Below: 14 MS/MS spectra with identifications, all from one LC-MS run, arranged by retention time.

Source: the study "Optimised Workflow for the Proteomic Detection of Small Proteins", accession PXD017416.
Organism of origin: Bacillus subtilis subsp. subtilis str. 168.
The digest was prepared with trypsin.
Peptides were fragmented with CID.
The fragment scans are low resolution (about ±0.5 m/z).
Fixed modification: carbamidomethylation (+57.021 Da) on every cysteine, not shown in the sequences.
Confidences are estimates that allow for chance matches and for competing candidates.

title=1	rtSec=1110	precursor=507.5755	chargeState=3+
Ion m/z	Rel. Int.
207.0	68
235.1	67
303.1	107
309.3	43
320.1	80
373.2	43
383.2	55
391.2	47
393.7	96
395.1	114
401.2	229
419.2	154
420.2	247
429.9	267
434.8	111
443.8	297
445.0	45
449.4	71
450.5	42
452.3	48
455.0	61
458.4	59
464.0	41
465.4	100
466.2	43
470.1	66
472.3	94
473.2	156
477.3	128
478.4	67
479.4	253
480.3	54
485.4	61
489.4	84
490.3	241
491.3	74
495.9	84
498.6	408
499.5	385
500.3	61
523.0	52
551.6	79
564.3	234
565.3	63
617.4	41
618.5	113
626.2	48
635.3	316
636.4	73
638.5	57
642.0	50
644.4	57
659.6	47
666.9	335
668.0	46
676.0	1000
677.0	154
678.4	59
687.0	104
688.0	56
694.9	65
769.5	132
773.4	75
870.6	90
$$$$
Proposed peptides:
1. GLDDSREIASGGESK (99%)
Calculated monoisotopic mass: 1519.7114 Da | Precursor neutral mass: 1519.705 Da | Stretches of unproven order: G1-L2, S5-E7, G12-K15
Assigned peaks: {"a4": 373.2, "b4-H2O": 383.2, "b4": 401.2, "y4": 420.2, "b8-H2O++": 434.8, "b8++": 443.8, "y5": 477.3, "b9++": 479.4, "y6": 564.3, "y6 M+1": 565.3, "y12++": 618.5, "y7": 635.3, "y7 M+1": 636.4, "y13-H2O++": 666.9, "y13++": 676.0, "b7": 773.4}

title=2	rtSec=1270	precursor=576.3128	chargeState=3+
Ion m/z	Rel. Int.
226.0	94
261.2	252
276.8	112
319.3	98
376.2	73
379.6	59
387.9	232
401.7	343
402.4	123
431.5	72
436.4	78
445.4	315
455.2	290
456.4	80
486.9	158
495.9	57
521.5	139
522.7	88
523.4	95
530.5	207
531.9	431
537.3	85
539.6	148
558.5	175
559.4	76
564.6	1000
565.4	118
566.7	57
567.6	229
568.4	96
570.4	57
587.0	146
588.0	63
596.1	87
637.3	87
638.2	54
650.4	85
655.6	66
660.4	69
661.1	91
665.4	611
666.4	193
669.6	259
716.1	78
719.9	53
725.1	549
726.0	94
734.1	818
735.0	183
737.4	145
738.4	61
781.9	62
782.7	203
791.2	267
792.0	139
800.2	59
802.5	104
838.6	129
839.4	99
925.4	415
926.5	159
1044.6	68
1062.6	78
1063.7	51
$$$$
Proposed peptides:
1. ARVQPLHSTSLFENK (99%)
Calculated monoisotopic mass: 1725.9162 Da | Precursor neutral mass: 1725.917 Da | Stretches of unproven order: A1-Q4
Assigned peaks: {"y2": 261.2, "b5++": 276.8, "b7++": 401.7, "b8-H2O++": 436.4, "b8++": 445.4, "b4": 455.2, "b4 M+1": 456.4, "b9-H2O++": 486.9, "b9++": 495.9, "b10-H2O++": 530.5, "y9++": 531.9, "y4": 537.3, "b10++": 539.6, "parent-H2O+++": 570.4, "b11-H2O++": 587.0, "b11++": 596.1, "y5": 650.4, "b12-H2O++": 660.4, "b6": 665.4, "b6 M+1": 666.4, "b12++": 669.6, "b13-H2O++": 725.1, "b13++": 734.1, "y6": 737.4, "y6 M+1": 738.4, "b14-H2O++": 781.9, "b14++": 791.2, "b7": 802.5, "y7": 838.6, "y8": 925.4, "y8 M+1": 926.5, "y9-H2O": 1044.6, "y9": 1062.6, "y9 M+1": 1063.7}

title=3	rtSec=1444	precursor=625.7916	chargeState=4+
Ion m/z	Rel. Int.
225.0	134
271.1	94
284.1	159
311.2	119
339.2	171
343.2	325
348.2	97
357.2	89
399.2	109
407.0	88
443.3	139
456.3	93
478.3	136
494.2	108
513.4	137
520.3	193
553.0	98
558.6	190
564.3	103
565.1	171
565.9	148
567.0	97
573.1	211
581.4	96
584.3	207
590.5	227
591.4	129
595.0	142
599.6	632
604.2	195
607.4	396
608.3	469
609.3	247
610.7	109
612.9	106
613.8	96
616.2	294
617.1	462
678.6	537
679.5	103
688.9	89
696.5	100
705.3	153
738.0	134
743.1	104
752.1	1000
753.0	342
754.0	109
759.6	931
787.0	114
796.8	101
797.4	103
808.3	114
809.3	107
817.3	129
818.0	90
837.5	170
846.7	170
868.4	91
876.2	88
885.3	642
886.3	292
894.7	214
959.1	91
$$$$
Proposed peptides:
1. SHYSEQPERLQFIGDENADHK (99%)
Calculated monoisotopic mass: 2499.1415 Da | Precursor neutral mass: 2499.137 Da | Stretches of unproven order: S1-H2, Y3-E5, Q6-Q11, G14-E16, N17-A18, H20-K21
Assigned peaks: {"b2": 225.0, "y2": 284.1, "y3": 399.2, "y5": 584.3, "b5": 604.2, "b11++": 678.6, "b12++": 752.1, "y19+++": 759.6, "b13++": 808.3, "y8": 885.3, "y8 M+1": 886.3, "b16++": 959.1}

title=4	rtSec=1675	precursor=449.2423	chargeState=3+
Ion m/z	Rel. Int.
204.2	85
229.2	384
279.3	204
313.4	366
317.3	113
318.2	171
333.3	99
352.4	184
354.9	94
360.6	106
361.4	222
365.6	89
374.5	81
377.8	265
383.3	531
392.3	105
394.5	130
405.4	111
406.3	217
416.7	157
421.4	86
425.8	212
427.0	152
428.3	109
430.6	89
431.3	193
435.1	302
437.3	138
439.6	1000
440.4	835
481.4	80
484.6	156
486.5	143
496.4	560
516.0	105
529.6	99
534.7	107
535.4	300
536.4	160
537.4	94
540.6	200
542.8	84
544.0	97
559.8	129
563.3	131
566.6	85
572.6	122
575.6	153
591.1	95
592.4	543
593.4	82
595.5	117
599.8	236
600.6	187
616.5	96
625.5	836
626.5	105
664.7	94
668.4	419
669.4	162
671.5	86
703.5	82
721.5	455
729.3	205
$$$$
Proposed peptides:
1. RLLIEEGCDIK (99%)
Calculated monoisotopic mass: 1344.7071 Da | Precursor neutral mass: 1344.705 Da | Stretches of unproven order: I10-K11
Assigned peaks: {"b5++": 313.4, "y6++": 361.4, "b6++": 377.8, "b3": 383.3, "b7++": 406.3, "y7++": 425.8, "b8++": 486.5, "b4": 496.4, "y4": 535.4, "b9++": 544.0, "y5": 592.4, "y5 M+1": 593.4, "y10++": 595.5, "b5": 625.5, "b5 M+1": 626.5, "y6": 721.5}

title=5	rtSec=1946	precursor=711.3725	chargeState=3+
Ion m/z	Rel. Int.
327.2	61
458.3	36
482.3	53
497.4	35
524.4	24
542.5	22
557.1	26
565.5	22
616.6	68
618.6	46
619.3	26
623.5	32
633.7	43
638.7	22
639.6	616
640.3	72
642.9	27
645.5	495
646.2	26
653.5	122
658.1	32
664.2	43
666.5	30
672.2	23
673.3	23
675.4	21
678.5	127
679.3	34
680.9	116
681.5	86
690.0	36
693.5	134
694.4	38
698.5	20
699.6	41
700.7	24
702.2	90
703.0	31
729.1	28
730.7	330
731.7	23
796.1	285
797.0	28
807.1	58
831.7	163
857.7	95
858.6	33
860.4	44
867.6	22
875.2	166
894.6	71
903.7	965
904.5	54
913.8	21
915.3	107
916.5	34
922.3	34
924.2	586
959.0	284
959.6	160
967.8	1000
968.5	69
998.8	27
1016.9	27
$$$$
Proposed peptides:
1. VVQGSAMVDTSALTGESVPRK (90%)
Calculated monoisotopic mass: 2131.0943 Da | Precursor neutral mass: 2131.096 Da | Stretches of unproven order: V8-D9, T10-P19, R20-K21
Assigned peaks: {"b3": 327.2, "y12++": 623.5, "y19+++": 645.5, "b7": 673.3, "y20+++": 678.5, "y13++ or b14++": 680.9, "y14++": 730.7, "y15++": 796.1, "y16++": 831.7, "y17++": 875.2, "y18++": 903.7, "b19++": 915.3, "y19-NH3++ or y19-H2O++": 959.0, "y19++": 967.8}

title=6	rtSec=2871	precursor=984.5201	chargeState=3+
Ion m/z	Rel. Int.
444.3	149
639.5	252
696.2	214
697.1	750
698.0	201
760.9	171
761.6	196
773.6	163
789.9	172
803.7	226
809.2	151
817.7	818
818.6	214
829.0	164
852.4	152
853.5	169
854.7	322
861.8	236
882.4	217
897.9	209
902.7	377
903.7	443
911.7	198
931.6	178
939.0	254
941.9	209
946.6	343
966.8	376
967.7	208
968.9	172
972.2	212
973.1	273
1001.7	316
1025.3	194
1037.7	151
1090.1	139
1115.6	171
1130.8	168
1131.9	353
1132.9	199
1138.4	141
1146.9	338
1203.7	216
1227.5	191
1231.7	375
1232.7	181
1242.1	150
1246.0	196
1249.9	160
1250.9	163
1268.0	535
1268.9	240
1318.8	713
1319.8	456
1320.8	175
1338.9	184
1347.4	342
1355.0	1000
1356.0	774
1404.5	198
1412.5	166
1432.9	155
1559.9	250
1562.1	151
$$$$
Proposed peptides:
1. KDPIHRQAPSFDQLSTEVEILETGIK (99%)
Calculated monoisotopic mass: 2950.5400 Da | Precursor neutral mass: 2950.538 Da | Stretches of unproven order: P3-I4, H5-A8, P9-F11, V18-E19, L21-E22, T23-K26
Assigned peaks: {"b11++": 639.5, "b12++": 697.1, "b13++": 760.9, "y7": 773.6, "b14++": 817.7, "y8 or b16-H2O++": 902.7, "y24+++": 903.7, "y16++ or b16++": 911.7, "b8": 946.6, "y9": 1001.7, "b19++": 1090.1, "y10": 1130.8, "b20++": 1146.9, "y11": 1231.7, "y11 M+1": 1232.7, "y22++": 1249.9, "b22++": 1268.0, "y12": 1318.8, "y12 M+1": 1319.8, "y24++": 1355.0, "y25++": 1412.5, "y14": 1559.9}

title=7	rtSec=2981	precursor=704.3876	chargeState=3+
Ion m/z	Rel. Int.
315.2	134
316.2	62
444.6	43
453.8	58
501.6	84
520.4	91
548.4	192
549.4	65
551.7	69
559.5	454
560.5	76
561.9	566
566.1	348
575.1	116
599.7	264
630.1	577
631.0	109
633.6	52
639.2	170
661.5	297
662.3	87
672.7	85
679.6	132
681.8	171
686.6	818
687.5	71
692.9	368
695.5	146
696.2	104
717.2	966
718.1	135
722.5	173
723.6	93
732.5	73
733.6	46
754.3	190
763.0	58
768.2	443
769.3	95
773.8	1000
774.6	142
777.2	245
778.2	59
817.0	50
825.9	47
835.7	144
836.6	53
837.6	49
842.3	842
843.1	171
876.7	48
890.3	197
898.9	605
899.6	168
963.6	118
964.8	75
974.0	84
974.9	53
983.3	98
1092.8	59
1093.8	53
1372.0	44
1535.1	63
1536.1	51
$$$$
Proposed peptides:
1. EWLHIARIEQLYPFPAK (99%)
Calculated monoisotopic mass: 2110.1364 Da | Precursor neutral mass: 2110.141 Da | Stretches of unproven order: E1-W2, R7-I8, P15-A16
Assigned peaks: {"y3": 315.2, "b8-H2O++": 501.6, "b4-H2O": 548.4, "b4-H2O M+1": 549.4, "y5": 559.5, "y5 M+1": 560.5, "y14+++": 561.9, "b9-H2O++ or b4": 566.1, "b9++": 575.1, "y15+++": 599.7, "b10-H2O++": 630.1, "b10++": 639.2, "b5-H2O or y16+++": 661.5, "y11-H2O++": 672.7, "b5": 679.6, "y11++": 681.8, "b11-H2O++": 686.6, "b11++": 695.5, "y12++": 717.2, "y6": 722.5, "y6 M+1": 723.6, "b6-H2O": 732.5, "b12-H2O++": 768.2, "y13++": 773.8, "b12++": 777.2, "b13++": 825.9, "y7": 835.7, "y7 M+1": 836.6, "y14++": 842.3, "y15++": 898.9, "y8": 963.6, "y8 M+1": 964.8, "b16++": 983.3, "y9": 1092.8}

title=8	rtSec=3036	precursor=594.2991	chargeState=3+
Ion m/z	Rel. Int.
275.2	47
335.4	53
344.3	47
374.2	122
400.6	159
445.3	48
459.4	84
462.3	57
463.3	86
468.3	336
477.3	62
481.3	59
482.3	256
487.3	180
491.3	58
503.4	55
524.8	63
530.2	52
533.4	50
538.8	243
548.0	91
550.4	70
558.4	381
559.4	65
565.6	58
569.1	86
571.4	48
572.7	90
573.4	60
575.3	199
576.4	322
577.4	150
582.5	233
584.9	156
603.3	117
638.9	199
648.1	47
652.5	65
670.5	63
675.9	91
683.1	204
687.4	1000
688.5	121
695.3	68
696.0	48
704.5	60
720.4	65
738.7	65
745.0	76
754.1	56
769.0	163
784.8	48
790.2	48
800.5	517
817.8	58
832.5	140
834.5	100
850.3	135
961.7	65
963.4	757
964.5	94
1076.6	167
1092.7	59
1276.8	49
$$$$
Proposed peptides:
1. EDGENHWLIEALVQK (99%)
Calculated monoisotopic mass: 1779.8792 Da | Precursor neutral mass: 1779.875 Da | Stretches of unproven order: E1-D2, G3-E4, N5-H6, W7-L8, Q14-K15
Assigned peaks: {"y2": 275.2, "y6++": 344.3, "y3": 374.2, "y7++": 400.6, "b8-H2O++": 482.3, "y4": 487.3, "b8++": 491.3, "b9-H2O++": 538.8, "b9++": 548.0, "y9++": 550.4, "y5": 558.4, "y5 M+1": 559.4, "b10-H2O++": 603.3, "b11-H2O++": 638.9, "b11++": 648.1, "y6-NH3": 670.5, "y11++": 675.9, "y6": 687.4, "y6 M+1": 688.5, "b12++": 704.5, "b13-H2O++": 745.0, "b13++": 754.1, "y13++": 769.0, "y7": 800.5, "b7-H2O": 850.3, "b8-H2O": 963.4, "b8-H2O M+1": 964.5, "b9-H2O": 1076.6}

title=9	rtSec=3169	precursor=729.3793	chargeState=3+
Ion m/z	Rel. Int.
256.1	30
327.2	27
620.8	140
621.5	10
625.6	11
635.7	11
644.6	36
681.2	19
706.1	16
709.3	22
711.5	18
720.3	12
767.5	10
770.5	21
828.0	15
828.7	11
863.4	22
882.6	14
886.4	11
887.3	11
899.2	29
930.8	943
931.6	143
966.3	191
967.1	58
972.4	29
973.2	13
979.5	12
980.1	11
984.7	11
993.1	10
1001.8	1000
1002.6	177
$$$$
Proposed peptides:
1. ALAAPETALEESLCRIWQK (90%)
Calculated monoisotopic mass: 2185.1201 Da | Precursor neutral mass: 2185.116 Da | Stretches of unproven order: A1-L2, P5-I16, W17-K19
Assigned peaks: {"b3": 256.1, "b4": 327.2, "y15+++": 620.8, "y16+++": 644.6, "b16++": 863.4, "y15++": 930.8, "y16++": 966.3, "y17++": 1001.8}

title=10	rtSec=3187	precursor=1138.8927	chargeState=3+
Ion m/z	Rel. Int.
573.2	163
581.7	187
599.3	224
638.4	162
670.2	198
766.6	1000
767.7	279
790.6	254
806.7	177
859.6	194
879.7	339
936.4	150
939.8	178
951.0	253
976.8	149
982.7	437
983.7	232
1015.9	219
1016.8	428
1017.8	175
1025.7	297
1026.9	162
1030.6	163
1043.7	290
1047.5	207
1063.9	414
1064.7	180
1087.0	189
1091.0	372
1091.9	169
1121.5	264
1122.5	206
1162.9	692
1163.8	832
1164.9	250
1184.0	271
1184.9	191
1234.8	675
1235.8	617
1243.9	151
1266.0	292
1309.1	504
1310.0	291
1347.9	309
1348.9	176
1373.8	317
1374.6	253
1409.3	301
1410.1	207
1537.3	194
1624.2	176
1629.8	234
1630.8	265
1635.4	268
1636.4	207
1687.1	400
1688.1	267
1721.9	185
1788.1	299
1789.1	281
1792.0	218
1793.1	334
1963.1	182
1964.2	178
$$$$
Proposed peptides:
1. [Gln->pyro-Glu]-QDNEEAESYWSERLAGFEQPSVLPGRLPVK (90%)
Calculated monoisotopic mass: 3413.6528 Da | Precursor neutral mass: 3413.656 Da | Stretches of unproven order: Q1-D2, N3-E5, S8-Y9, R13-A15, G16-Q19, P20-V22, P24-K30
Assigned peaks: {"b5": 599.3, "b6": 670.2, "y7": 766.6, "y7 M+1": 767.7, "y8": 879.7, "y25+++": 939.8, "y18++": 982.7, "y19++": 1047.5, "y28+++": 1063.9, "y20++": 1091.0, "y11": 1162.9, "y21++": 1184.0, "y23++": 1309.1, "y15": 1624.2, "b15": 1792.0}

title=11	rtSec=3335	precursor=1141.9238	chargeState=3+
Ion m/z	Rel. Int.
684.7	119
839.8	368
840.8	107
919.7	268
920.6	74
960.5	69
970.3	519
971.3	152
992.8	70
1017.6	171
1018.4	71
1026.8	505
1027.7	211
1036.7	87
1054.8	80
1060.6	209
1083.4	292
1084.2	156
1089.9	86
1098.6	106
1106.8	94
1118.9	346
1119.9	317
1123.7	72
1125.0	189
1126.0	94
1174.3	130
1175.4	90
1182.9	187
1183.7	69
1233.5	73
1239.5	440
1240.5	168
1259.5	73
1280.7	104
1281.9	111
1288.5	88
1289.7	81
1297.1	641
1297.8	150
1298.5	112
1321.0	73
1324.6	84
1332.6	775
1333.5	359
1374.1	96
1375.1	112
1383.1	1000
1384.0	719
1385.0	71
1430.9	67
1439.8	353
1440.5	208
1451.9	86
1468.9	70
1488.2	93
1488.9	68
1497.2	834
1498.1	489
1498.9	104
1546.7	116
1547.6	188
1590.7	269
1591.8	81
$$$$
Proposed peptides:
1. MNSVDLTADLQALLTCPNVRHNLSAAQLTEK (90%)
Calculated monoisotopic mass: 3422.7286 Da | Precursor neutral mass: 3422.750 Da | Stretches of unproven order: M1-S3, D5-L6, T7-A8, P17-N22, L23-K31
Assigned peaks: {"y12++ or y18+++": 684.7, "y15++": 839.8, "y16++": 919.7, "y9": 960.5, "y17++": 970.3, "y18-H2O++": 1017.6, "y18++": 1026.8, "b10": 1060.6, "y19++": 1083.4, "y20++": 1118.9, "y21++": 1182.9, "y22++": 1239.5, "b12": 1259.5, "y23++": 1297.1, "b24++ or y24++": 1332.6, "y25++": 1383.1, "b14-NH3": 1468.9, "y27++": 1497.2, "y28++": 1546.7}

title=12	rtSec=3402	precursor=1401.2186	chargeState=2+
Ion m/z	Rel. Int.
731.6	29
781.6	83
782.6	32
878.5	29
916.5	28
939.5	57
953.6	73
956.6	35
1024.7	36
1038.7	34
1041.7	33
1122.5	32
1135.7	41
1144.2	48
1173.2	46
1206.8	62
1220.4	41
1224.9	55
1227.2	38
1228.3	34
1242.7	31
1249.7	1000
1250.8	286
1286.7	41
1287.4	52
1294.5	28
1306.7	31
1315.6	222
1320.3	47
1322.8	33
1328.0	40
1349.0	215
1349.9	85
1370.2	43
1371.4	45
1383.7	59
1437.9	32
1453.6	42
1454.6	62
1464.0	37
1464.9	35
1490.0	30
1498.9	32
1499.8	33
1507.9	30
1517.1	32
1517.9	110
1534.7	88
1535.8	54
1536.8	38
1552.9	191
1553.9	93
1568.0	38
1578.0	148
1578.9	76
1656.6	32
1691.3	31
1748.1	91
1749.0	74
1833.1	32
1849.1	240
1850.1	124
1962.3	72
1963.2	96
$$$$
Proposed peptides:
1. TAGPSTPVEITGLNDVPQAGDQFLVFK (99%)
Calculated monoisotopic mass: 2800.4283 Da | Precursor neutral mass: 2800.423 Da | Stretches of unproven order: T1-A2, G3-T6, P7-E9, I10-T11, G12-L13, P17-Q18, A19-D21, Q22-K27
Assigned peaks: {"y6": 781.6, "y6 M+1": 782.6, "y9": 1024.7, "y21++": 1144.2, "b13-H2O": 1206.8, "b13": 1224.9, "y11": 1249.7, "y11 M+1": 1250.8, "y25++": 1315.6, "y12": 1349.0, "y12 M+1": 1349.9, "y13": 1464.0, "y13 M+1": 1464.9, "b16-H2O": 1534.7, "b16": 1552.9, "b16 M+1": 1553.9, "y14": 1578.0, "y14 M+1": 1578.9, "y16": 1748.1, "y16 M+1": 1749.0, "y17 or b19": 1849.1, "y18": 1962.3, "y18 M+1": 1963.2}

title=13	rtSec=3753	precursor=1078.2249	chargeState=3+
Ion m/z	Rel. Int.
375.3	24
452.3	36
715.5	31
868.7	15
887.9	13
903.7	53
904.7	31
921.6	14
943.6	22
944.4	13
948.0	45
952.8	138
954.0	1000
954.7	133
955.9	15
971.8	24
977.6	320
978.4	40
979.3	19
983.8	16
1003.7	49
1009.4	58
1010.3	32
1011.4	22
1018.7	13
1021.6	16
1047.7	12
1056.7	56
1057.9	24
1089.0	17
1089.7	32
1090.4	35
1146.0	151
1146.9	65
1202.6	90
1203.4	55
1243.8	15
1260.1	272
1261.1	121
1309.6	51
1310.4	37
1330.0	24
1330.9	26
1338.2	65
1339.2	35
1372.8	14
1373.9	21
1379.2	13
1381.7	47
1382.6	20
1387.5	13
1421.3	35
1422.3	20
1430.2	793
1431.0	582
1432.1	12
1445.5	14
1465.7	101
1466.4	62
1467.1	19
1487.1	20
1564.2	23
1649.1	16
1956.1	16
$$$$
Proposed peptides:
1. GFVAPSGVDLICIPAFTDIQIDGEERTAIK (99%)
Calculated monoisotopic mass: 3231.6486 Da | Precursor neutral mass: 3231.653 Da | Stretches of unproven order: G1-V3, P14-I21, G23-K30
Assigned peaks: {"b4": 375.3, "y8++": 452.3, "b8": 715.5, "y8": 903.7, "y8 M+1": 904.7, "b10": 943.6, "b10 M+1": 944.4, "y17++": 952.8, "y26+++": 954.0, "y27+++": 977.6, "y18++": 1009.4, "y9": 1018.7, "b11": 1056.7, "b11 M+1": 1057.9, "y20++": 1146.0, "y21++": 1202.6, "y22++": 1260.1, "y23++": 1309.6, "b13": 1330.0, "y24++": 1338.2, "y25++": 1381.7, "y26++": 1430.2, "y27++": 1465.7}

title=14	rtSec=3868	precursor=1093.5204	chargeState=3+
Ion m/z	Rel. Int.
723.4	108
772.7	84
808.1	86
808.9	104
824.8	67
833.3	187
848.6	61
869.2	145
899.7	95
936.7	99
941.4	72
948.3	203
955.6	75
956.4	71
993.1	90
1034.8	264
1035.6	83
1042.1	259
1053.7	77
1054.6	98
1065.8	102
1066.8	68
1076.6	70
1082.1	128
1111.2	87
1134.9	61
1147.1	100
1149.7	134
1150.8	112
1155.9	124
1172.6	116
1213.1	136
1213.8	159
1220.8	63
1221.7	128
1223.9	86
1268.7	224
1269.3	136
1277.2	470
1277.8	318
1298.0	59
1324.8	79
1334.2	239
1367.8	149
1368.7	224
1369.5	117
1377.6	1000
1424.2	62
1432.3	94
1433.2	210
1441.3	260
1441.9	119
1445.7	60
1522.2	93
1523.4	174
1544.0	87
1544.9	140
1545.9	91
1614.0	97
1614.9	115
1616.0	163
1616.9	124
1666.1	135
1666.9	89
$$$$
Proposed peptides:
1. AVTGGSCPFEAGYFVAPTVFANVEDEMTIAK (90%)
Calculated monoisotopic mass: 3277.5312 Da | Precursor neutral mass: 3277.539 Da | Stretches of unproven order: A1-V15, P17-V19, N22-M27, T28-K31
Assigned peaks: {"b15++": 772.7, "b16++": 808.1, "y15++": 833.3, "b21++": 1065.8, "y10": 1149.7, "y10 M+1": 1150.8, "y11": 1220.8, "y12": 1367.8, "b27++": 1424.2, "b16": 1614.9}